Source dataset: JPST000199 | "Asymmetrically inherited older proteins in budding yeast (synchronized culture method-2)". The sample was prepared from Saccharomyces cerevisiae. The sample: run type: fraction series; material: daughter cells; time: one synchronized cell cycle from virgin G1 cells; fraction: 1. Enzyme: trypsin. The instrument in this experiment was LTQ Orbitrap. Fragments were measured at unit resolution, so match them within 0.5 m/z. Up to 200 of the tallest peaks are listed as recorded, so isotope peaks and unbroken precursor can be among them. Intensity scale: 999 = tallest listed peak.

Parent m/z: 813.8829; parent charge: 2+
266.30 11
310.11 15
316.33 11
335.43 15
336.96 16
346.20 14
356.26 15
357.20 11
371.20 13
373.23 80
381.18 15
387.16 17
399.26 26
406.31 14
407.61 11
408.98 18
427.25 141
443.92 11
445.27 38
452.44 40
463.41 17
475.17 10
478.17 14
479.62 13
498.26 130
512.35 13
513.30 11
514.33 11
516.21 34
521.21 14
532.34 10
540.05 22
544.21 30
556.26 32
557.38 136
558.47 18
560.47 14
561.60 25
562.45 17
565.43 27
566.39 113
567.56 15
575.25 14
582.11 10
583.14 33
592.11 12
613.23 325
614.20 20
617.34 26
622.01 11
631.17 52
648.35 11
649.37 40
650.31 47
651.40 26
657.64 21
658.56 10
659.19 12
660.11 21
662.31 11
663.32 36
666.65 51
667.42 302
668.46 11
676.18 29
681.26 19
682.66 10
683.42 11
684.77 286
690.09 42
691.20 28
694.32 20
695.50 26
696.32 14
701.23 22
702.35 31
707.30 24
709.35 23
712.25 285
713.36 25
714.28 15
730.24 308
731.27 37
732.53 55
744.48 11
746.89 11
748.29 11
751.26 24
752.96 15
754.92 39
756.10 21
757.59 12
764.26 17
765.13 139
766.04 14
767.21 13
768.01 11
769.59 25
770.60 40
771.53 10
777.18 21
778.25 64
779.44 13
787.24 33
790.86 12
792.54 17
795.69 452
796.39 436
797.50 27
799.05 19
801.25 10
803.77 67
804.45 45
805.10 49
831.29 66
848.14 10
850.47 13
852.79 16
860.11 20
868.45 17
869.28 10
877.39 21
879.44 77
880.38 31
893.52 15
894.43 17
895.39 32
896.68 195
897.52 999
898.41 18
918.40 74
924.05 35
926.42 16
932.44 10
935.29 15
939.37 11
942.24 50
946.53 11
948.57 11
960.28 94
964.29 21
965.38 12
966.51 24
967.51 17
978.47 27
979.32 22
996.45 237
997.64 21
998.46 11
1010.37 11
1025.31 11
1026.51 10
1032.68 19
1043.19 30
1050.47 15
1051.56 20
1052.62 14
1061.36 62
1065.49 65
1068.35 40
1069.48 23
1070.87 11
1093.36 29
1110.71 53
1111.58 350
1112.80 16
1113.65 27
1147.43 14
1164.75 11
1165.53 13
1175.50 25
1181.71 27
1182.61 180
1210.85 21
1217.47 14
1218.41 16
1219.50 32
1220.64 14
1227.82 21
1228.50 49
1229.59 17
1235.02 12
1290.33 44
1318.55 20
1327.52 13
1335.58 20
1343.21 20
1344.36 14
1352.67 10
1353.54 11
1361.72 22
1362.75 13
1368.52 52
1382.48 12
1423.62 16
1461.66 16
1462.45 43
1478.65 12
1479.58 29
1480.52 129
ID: EEWADVTETNDALK[+6.0201]
Probability: 99%
Formula: C63[13C]6H105N17O28; Intensity explained: 54%; Cleavages seen: 10 of 13; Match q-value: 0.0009; Organism: Saccharomyces cerevisiae; Observed mass: 1625.751 Da
Identified fragments: 427.25 = b3-18 | 445.27 = b3 | 452.44 = y4 | 498.26 = b4-18 | 516.21 = b4 | 566.39 = y5 | 567.56 = y5 13C | 613.23 = b5-18 | 614.20 = b5-18 13C | 631.17 = b5 | 649.37 = y6-18 | 650.31 = y6-17 | 651.40 = y6-17 13C | 667.42 = y6 | 668.46 = y6 13C | 684.77 = y12^2+ | 702.35 = a6 | 712.25 = b6-18 | 713.36 = b6-18 13C | 730.24 = b6 | 731.27 = b6 13C | 796.39 = y7 | 797.50 = y7 13C | 831.29 = b7 | 879.44 = y8-18 | 897.52 = y8 | 898.41 = y8 13C | 960.28 = b8 | 978.47 = y9-18 | 996.45 = y9 | 997.64 = y9 13C | 1061.36 = b9 | 1111.58 = y10 | 1175.50 = b10 | 1182.61 = y11 | 1361.72 = b12 | 1362.75 = b12 13C | 1480.52 = y13-17